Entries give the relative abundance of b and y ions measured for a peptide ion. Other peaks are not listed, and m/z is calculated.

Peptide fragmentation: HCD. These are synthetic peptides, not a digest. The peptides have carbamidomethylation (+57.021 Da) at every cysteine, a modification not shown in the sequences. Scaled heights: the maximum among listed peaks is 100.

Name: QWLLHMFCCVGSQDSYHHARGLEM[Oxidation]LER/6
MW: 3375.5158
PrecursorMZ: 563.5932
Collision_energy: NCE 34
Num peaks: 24
175.119 74 y1
304.162 9 y2
315.145 20 b2
405.210 9 b6++
417.246 10 y3
428.229 11 b3
455.567 15 y11+++
478.744 34 b7++
510.269 14 y8++
538.932 22 y13+++
545.787 44 y9++
558.760 60 b8++
577.274 40 y14+++
619.960 17 y15+++
638.775 7 b9++
648.971 30 y16+++
667.978 100 y17+++
678.372 17 b5
682.846 61 y11++
764.378 17 y12++
807.894 33 y13++
809.413 18 b6
865.407 61 y14++
956.481 16 b7

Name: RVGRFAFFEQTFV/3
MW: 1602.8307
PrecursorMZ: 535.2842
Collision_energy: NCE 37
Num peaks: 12
118.086 20 y1
235.153 2 b4++
265.155 20 y2
308.688 1 b5++
344.206 3 b6++
417.740 15 b7++
491.275 30 b8++
555.796 100 b9++
619.825 63 b10++
670.349 30 b11++
743.883 4 b12++
1110.584 2 b9

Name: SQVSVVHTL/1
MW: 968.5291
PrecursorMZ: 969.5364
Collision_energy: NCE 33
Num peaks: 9
216.098 69 b2
315.166 51 b3
370.208 100 y3
402.198 36 b4
469.277 20 y4
501.267 24 b5
600.335 26 b6
737.394 35 b7
838.442 25 b8

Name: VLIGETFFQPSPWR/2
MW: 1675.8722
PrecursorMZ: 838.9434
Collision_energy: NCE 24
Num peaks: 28
175.119 4 y1
213.160 41 b2
326.244 10 b3
361.198 1 y2
383.265 4 b4
458.251 16 y3
512.308 10 b5
545.283 6 y4
583.293 1 y9++
613.356 8 b6
642.336 100 y5
647.814 1 y10++
676.325 4 y11++
732.867 48 y12++
760.424 9 b7
770.394 34 y6
789.409 6 y13++
907.492 9 b8
917.463 40 y7
1035.551 23 b9
1064.531 27 y8
1132.604 1 b10
1165.579 35 y9
1219.636 2 b11
1294.621 9 y10
1351.643 41 y11
1464.727 12 y12
1502.768 1 b13